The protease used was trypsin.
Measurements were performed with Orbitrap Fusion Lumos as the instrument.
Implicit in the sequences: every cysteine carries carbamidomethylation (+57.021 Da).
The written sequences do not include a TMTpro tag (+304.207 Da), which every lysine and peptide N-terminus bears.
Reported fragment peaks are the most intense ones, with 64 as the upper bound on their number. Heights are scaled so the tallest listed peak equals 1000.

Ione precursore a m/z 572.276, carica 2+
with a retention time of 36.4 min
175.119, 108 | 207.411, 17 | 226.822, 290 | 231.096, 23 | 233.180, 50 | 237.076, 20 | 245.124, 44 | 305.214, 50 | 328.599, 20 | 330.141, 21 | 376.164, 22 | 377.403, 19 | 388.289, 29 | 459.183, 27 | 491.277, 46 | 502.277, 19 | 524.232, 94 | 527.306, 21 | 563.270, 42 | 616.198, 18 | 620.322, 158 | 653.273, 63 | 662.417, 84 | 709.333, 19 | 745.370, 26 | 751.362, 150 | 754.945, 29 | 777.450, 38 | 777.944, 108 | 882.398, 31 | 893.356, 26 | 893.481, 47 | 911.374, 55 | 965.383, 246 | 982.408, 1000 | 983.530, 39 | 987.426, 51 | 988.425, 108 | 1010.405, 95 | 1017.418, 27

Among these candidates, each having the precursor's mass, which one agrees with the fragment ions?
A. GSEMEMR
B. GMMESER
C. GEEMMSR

Candidate C.

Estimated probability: 0.98
Assignments: b3 = 620.322; b4 = 751.362; y1 = 175.119; y4 = 524.232; y5 = 653.273; cleaved tag = 305.214; b2 = 491.277; y2-NH3 = 245.124; precursor-H2O^2+ = 563.270; b5 = 882.398; y3-NH3 = 376.164